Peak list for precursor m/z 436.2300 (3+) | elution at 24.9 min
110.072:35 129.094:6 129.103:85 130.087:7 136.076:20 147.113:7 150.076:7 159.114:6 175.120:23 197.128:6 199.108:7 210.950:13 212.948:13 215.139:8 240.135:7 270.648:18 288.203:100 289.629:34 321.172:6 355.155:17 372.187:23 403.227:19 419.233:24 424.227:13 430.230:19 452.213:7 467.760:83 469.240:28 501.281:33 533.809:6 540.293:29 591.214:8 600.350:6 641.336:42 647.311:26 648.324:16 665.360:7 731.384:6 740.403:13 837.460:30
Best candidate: KQDPPVTHDLR picked at isotope +1
ID confidence: 0.90
Alternative assignments: n/a
Modifications: none
Chemical formula: C56H92N18O18
Monoisotopic mass: 1304.6837 Da
Explained intensity: 63%
Cleavages seen: 8 of 10
Taxon: Homo sapiens
Precursor neutral mass: 1305.668 Da (M+1 peak)
Stretches of unproven order: K1-D3
Marked peaks: 110.072 = imm H, 175.120 = y1, 197.128 = internal PV, 240.135 = b2-NH3, 270.648 = y4^2, 288.203 = y2, 321.172 = y5^2, 372.187 = b3, 403.227 = y3, 419.233 = y7^2, 430.230 = precursor-NH3^3, 452.213 = b4-NH3, 467.760 = y8^2, 469.240 = b4, 540.293 = y4, 641.336 = y5, 647.311 = internal PPVTHD, 665.360 = b6, 740.403 = y6, 837.460 = y7

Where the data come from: The biological source of the sample is Homo sapiens. Enzyme: trypsin. Dissociation method: HCD.